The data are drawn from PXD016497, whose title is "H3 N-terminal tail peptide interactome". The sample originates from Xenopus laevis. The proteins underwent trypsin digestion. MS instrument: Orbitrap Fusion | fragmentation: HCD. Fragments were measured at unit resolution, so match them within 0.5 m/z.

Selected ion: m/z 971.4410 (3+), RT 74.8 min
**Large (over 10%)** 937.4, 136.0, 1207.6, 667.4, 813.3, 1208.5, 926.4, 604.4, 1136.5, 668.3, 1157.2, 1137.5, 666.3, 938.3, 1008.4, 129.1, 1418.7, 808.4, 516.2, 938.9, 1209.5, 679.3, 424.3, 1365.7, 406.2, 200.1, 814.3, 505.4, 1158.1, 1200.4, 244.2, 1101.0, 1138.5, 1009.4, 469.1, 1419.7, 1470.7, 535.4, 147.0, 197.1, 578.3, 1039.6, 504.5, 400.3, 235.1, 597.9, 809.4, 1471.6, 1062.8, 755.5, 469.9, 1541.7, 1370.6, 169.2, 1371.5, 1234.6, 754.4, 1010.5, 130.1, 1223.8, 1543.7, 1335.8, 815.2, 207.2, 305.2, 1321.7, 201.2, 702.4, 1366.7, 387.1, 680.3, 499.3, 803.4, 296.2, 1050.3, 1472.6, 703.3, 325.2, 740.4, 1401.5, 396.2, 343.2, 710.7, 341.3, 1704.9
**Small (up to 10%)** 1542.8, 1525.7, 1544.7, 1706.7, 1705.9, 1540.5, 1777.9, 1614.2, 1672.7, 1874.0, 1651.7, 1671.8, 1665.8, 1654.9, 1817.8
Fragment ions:
  937.4 b7 or b16^2
  136.0 imm Y
  1207.6 b10
  813.3 y7
  1208.5 b10+i
  926.4 y8
  604.4 b10^2
  1136.5 b9
  1137.5 b9+i
  666.3 y6
  1008.4 b8
  129.1 a1
  808.4 b6
  516.2 b4
  679.3 b5
  406.2 y4
  200.1 y2-H2O
  814.3 y7+i
  1009.4 b8+i
  469.1 b7^2
  535.4 y5
  147.0 y1
  1039.6 y9
  809.4 b6+i
  1370.6 b11
  1371.5 b11+i
  305.2 y3
  387.1 b3
  680.3 b5+i
  1050.3 b18^2
  1672.7 b14+i
  1671.8 b14
Suggested sequence: RMVEYEEAQAYADDN(deam)SLLFMETSAK [45%] or RMVEYEEAQAYADDNSLLFMETSAK with an M+1 precursor [40%] or RMVEYEEAQ(deam)AYADDNSLLFMETSAK [5%]